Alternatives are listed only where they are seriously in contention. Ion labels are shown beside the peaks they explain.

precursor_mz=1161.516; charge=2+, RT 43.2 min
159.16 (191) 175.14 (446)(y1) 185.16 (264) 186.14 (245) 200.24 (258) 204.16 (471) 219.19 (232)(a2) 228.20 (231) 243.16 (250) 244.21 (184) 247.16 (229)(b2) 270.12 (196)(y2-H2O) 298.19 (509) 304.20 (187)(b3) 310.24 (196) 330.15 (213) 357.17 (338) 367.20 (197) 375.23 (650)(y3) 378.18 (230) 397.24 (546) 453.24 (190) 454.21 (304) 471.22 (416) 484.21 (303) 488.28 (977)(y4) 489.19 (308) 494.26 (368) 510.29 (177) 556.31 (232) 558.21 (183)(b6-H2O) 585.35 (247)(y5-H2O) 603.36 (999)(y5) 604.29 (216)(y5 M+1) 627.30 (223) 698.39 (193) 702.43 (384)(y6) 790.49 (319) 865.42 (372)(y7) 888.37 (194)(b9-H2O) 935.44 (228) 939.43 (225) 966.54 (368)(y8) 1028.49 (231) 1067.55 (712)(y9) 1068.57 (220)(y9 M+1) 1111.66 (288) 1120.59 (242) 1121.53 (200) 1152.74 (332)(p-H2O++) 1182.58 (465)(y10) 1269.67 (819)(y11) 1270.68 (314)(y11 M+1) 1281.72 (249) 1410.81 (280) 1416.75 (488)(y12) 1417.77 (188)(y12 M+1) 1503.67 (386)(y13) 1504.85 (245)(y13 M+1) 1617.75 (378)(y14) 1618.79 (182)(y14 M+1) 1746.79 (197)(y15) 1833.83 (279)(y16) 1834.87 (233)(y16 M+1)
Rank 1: DMGGQSENSFSDTTYVDISIR 0.99
Modifications: none; Elemental formula: C96H148N26O39S; Calculated monoisotopic mass: 2321.0118 Da; Share of listed intensity explained: 55%; Cleavages seen: 17 of 20; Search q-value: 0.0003; Protein match: Cadherin-17 (Cdh17, Q9R100); Protein positions: 214-234; Taxon: Mus musculus; Residues the ladder does not order: D1-M2, G4-Q5, S19-I20

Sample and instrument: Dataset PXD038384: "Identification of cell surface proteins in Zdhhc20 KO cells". The specimen is from Mus musculus. The peptides come from proteins digested with trypsin. Measured on Orbitrap Fusion Lumos (HCD). Expect fragment mass errors of up to 0.5 m/z.